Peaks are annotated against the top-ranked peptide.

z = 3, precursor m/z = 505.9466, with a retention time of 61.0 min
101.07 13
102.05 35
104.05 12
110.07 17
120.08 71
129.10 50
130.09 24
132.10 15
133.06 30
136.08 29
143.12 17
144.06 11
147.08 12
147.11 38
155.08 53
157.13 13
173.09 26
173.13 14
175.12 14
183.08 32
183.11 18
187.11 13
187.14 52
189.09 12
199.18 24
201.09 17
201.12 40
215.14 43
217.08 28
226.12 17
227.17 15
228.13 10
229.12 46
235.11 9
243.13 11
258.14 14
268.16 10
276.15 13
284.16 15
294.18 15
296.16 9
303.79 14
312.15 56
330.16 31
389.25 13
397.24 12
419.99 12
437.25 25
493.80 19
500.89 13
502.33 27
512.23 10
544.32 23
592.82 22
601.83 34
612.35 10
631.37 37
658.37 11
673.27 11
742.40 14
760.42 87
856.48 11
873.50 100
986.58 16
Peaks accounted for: 147.11 is y1, 389.25 is y3, 502.33 is y4, 631.37 is y5, 760.42 is y6, 873.50 is y7, 437.25 is y7²⁺, 986.58 is y8, 493.80 is y8²⁺, 544.32 is y9²⁺, 601.83 is y10²⁺, 658.37 is y11²⁺, 201.09 is b2, 129.10 is y1-H2O, 130.09 is y1-NH3, 742.40 is y6-H2O, 592.82 is y10-H2O²⁺, 183.08 is b2-H2O, 296.16 is b3-H2O, 512.23 is b5-H2O, 102.05 is a1, 173.09 is a2, 187.14 is int. TI-CO, 189.09 is int. DT-CO, 199.18 is int. IL-CO, 201.12 is int. LD-CO, 215.14 is int. TI, 217.08 is int. DT, 227.17 is int. IL, 228.13 is int. LN, 229.12 is int. LD, 243.13 is int. LE, 312.15 is int. LDT-H2O, 330.16 is int. LDT
Top hit: EALDTILEELNKK
Conf.: confident, 99%
Chemical formula: C66H114N16O24; Monoisotopic mass: 1514.8192 Da; Mass error: -0.8 ppm; Share of listed intensity explained: 66%; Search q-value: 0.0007; From protein: Vacuolar protein-sorting-associated protein 25 (LOC116294673, A0A6P8HZS5); Stretches of unproven order: E1-A2, N11-K12

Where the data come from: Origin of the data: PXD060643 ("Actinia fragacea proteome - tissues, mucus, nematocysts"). The biological source of the sample is Actinia fragacea. The sample: extract: SDT buffer protein extract, trypsin digest. The proteins were cleaved with trypsin. Instrument: Q Exactive HF (fragmentation by HCD).